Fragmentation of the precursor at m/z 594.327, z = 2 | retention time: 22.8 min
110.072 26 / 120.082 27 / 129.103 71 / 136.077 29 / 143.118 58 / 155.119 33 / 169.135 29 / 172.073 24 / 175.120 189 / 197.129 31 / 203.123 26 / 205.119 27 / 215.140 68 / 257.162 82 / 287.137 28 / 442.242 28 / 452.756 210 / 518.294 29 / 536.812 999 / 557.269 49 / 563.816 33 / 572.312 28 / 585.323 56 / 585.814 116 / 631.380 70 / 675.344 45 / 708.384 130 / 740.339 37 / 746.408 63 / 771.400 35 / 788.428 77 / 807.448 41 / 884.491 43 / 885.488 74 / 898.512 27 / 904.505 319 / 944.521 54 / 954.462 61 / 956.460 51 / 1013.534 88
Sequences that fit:
1) DGIRDLTIER (very high, 99%)
PTMs: none; Theoretical neutral mass: 1186.6306 Da; Intensity explained: 56%; Neutral mass: 1186.639 Da; Order taken from the database: G2-R4
Identified fragments:
110.072 26 n/a / 120.082 27 n/a / 129.103 71 n/a / 136.077 29 n/a / 143.118 58 n/a / 155.119 33 n/a / 169.135 29 n/a / 172.073 24 n/a / 175.120 189 y1 / 197.129 31 int. LT-H2O / 203.123 26 n/a / 205.119 27 n/a / 215.140 68 int. LT / 257.162 82 n/a / 287.137 28 y2-NH3 / 442.242 28 b4 / 452.756 210 n/a / 518.294 29 y4 / 536.812 999 y9 2+ / 557.269 49 b5 / 563.816 33 n/a / 572.312 28 n/a / 585.323 56 parent-H2O 2+ / 585.814 116 parent-NH3 2+ / 631.380 70 y5 / 675.344 45 n/a / 708.384 130 n/a / 740.339 37 n/a / 746.408 63 y6 / 771.400 35 b7 / 788.428 77 n/a / 807.448 41 n/a / 884.491 43 b8 / 885.488 74 y7-NH3 / 898.512 27 n/a / 904.505 319 n/a / 944.521 54 n/a / 954.462 61 n/a / 956.460 51 n/a / 1013.534 88 b9

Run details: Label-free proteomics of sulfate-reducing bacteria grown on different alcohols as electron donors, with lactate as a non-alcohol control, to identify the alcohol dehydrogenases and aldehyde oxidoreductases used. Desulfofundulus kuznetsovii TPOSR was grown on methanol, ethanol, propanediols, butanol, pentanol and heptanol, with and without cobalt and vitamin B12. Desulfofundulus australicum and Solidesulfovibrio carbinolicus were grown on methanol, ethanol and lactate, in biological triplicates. Conditions of this sample: material: cells; genotype: wild type; treatment: electron donor: methanol; dose: 20 mM; medium: sulfate basal medium with cobalt and vitamin B12; time: mid-exponential phase. The digest was prepared with trypsin. Acquisition: HCD on Orbitrap Exploris 480.